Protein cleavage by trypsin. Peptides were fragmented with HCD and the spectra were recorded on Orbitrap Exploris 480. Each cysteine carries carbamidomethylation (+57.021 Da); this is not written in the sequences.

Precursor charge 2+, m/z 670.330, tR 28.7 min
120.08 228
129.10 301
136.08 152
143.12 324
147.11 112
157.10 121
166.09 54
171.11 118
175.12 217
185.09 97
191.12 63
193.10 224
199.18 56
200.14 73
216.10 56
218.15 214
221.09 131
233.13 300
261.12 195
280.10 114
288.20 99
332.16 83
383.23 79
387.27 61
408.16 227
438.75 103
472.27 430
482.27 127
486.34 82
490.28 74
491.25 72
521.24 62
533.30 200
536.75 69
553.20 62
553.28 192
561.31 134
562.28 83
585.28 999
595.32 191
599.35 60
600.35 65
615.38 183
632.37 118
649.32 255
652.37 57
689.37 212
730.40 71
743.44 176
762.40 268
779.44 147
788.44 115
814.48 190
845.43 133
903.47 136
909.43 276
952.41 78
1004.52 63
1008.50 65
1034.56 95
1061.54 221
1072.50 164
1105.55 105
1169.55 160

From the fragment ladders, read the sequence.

The precursor, m/z 670.330 with charge state 2+, has neutral mass 1338.645 Da.

From a start of water plus a proton (19.018), the y ions read from the C-terminal end:
y1 147.11: +128.09 = K
y2 218.15: +71.04 = A
y(n) 491.25: +273.10 = maybe C(+57.02) + L/I, or S + W; order not shown
y(n) 562.28: +71.03 = A
y(n) 649.32: +87.04 = S
y(n) 762.40: +113.08 = L/I
y(n) 909.43: +147.03 = M(+15.99)
y(n) 1072.50: +163.07 = Y
y(n) 1169.55: +97.05 = P
From the final y ion to the full peptide (MH+): 170.10 = maybe A + V, or G + L/I; order not shown

Partial sequence: (170.10 Da)PYM(+15.99)LSA(273.10 Da)AK. L = Leu or Ile.

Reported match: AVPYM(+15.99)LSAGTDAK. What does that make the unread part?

170.10: AV, 170.106 by calculation
273.10: GTD, 273.096 by calculation
Calculated mass 1338.649 Da; observed 1338.645 Da.

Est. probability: 0.99
Assigned peaks:
129.10 → y(1)-H2O
136.08 → imm Y
143.12 → a(2)
147.11 → y(1)
171.11 → b(2)
200.14 → y(2)-H2O
216.10 → int. SAG
218.15 → y(2)
408.16 → int. PYM(+15.99)
491.25 → y(5)
521.24 → int. PYM(+15.99)L
536.75 → y(10)²⁺
553.28 → y(11)-CH4SO²⁺
562.28 → y(6)
585.28 → y(11)²⁺
649.32 → y(7)
762.40 → y(8)
845.43 → y(9)-CH4SO
909.43 → y(9)
1008.50 → y(10)-CH4SO
1072.50 → y(10)
1105.55 → y(11)-CH4SO
1169.55 → y(11)